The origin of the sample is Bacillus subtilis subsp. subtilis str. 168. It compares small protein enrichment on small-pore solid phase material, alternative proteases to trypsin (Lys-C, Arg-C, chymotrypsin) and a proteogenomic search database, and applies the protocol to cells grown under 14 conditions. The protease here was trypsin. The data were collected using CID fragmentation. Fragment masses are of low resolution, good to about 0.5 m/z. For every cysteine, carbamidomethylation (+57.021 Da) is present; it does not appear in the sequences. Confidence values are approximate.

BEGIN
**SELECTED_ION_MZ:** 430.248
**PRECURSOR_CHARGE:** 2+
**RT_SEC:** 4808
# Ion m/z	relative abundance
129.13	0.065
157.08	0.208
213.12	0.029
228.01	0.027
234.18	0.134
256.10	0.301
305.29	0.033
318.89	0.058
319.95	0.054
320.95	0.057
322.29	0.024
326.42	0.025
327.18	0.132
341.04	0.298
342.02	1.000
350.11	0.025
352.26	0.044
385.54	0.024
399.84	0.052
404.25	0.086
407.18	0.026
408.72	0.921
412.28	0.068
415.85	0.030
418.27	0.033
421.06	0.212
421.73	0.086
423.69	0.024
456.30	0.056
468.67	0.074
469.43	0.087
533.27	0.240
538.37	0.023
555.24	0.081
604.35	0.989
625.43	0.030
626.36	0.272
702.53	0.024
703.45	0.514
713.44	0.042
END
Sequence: [+43.0058]-LVAEVASK
Est. probability: 0.85
Elemental formula: C37H66N10O13
Bonds covered: 7 of 7
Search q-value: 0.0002
Precursor neutral mass: 858.481 Da
Peak annotations: y2 = 234.18 | y3 = 305.29 | y4 = 404.25 | y5 = 533.27 | y6 = 604.35 | y7 = 703.45 | y7^2 = 352.26 | b1 = 157.08 | b2 = 256.10 | b3 = 327.18 | b4 = 456.30 | b5 = 555.24 | b6 = 626.36 | b7 = 713.44 | precursor-H2O^2 = 421.06